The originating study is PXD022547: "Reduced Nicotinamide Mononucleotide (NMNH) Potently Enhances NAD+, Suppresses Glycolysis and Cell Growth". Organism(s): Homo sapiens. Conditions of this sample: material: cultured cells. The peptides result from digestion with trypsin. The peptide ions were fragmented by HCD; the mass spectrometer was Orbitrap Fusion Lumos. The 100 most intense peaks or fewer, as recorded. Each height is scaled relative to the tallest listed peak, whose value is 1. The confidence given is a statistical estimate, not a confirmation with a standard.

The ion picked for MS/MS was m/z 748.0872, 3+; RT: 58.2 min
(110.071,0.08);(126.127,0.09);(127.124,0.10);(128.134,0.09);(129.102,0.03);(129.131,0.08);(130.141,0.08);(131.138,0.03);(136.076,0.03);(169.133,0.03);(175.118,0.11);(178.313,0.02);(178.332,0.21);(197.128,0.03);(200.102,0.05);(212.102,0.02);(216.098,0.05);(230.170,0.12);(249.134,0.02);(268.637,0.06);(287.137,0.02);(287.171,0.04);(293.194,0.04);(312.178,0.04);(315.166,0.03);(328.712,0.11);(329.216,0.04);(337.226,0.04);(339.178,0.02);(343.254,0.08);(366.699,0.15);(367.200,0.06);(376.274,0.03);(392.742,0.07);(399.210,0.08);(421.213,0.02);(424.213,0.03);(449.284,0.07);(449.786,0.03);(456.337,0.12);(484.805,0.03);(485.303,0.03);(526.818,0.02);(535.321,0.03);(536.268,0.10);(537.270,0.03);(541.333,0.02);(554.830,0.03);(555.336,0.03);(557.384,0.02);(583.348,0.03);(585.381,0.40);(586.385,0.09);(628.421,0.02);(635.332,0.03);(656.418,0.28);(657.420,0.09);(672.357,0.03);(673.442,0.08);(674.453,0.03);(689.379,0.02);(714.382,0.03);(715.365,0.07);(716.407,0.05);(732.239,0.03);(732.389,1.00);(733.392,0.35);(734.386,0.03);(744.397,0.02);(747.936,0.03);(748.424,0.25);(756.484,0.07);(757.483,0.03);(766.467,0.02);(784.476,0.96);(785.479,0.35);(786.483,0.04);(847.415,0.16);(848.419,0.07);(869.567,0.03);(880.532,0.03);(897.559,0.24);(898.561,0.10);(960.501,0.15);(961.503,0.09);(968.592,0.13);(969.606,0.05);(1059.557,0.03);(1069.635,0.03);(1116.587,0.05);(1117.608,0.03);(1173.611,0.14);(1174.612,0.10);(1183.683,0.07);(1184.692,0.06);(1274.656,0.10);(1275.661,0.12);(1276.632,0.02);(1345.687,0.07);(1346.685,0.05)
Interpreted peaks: 175.12 -> y1, 312.18 -> y2, 399.21 -> y3, 536.27 -> y4, 268.64 -> y4(2+), 635.33 -> y5, 732.39 -> y6, 366.70 -> y6(2+), 847.42 -> y7, 424.21 -> y7(2+), 960.50 -> y8, 1059.56 -> y9, 1116.59 -> y10, 1173.61 -> y11, 1274.66 -> y12, 1345.69 -> y13, 343.25 -> b1, 456.34 -> b2, 585.38 -> b3, 656.42 -> b4, 784.48 -> b5, 897.56 -> b6, 968.59 -> b7, 1069.64 -> b8, 1183.68 -> b10, 714.38 -> y6-H2O, 715.37 -> y6-NH3, 766.47 -> b5-H2O, 880.53 -> b6-NH3, 557.38 -> a3, 628.42 -> a4, 756.48 -> a5, 869.57 -> a6, 169.13 -> internal PV-CO, 197.13 -> internal PV, 200.10 -> internal AQ, 216.10 -> internal TGG, 287.14 -> internal ATGG, 315.17 -> internal TGGV, 110.07 -> H immonium, 230.17 -> whole tag, 126.13 -> reporter, 127.12 -> reporter, 128.13 -> reporter, 129.13 -> reporter, 130.14 -> reporter, 131.14 -> reporter, 367.20 -> y6(2+) iso1, 537.27 -> y4 iso1, 586.39 -> b3 iso1, 657.42 -> b4 iso1, 733.39 -> y6 iso1, 757.48 -> a5 iso1, 785.48 -> b5 iso1, 786.48 -> b5 iso2, 848.42 -> y7 iso1, 898.56 -> b6 iso1, 961.50 -> y8 iso1, 1174.61 -> y11 iso1, 1184.69 -> b10 iso1, 1275.66 -> y12 iso1, 1346.69 -> y13 iso1
Interpretation: (+229.16)-LLEAQIATGGVIDPVHSHR, probability 0.99
Elemental formula: C96[13C]4H165N28[15N]O29 | Precursor mass error: -1.6 ppm | Intensity explained: 81% | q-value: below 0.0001 | Precursor neutral mass: 2241.240 Da | Residues the ladder does not order: none